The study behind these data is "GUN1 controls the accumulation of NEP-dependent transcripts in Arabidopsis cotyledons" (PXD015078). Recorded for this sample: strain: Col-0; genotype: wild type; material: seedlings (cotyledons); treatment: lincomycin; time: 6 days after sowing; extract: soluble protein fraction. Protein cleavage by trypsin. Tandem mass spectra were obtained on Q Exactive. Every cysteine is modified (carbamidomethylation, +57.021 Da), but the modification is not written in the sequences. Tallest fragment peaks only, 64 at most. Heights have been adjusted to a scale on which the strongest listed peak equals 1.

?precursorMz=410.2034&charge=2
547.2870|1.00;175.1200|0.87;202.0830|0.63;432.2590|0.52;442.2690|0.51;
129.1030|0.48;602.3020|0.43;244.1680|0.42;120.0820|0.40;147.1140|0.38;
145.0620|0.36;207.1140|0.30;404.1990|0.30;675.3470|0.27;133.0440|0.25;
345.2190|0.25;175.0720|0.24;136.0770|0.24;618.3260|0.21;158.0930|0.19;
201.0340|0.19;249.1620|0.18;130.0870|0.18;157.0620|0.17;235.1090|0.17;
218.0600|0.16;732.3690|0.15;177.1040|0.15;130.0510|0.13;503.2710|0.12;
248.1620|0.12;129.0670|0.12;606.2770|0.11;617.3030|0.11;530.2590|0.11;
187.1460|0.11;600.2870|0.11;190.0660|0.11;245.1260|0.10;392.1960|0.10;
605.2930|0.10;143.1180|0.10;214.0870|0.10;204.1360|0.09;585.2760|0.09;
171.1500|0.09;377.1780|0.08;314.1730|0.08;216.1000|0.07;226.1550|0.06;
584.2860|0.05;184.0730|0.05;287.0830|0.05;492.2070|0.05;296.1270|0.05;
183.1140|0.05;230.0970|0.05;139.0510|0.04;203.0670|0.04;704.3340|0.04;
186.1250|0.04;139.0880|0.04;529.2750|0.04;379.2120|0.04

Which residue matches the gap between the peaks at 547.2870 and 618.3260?
Spacing 71.0390 -> alanine (A), residue mass 71.0371.

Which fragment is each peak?
y1 at 175.1200, y4 at 432.2590, y5 at 547.2870, y6 at 618.3260, y7 at 675.3470, y8 at 732.3690, b2 at 145.0620, b3 at 202.0830, y1-NH3 at 158.0930, y5-H2O at 529.2750, y5-NH3 at 530.2590, b3-H2O at 184.0730

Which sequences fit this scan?
SGGAN(+0.98)GSIR
Confidence: high

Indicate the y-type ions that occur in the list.
y1, y4, y5, y6, y7 and y8.

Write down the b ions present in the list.
b2 and b3.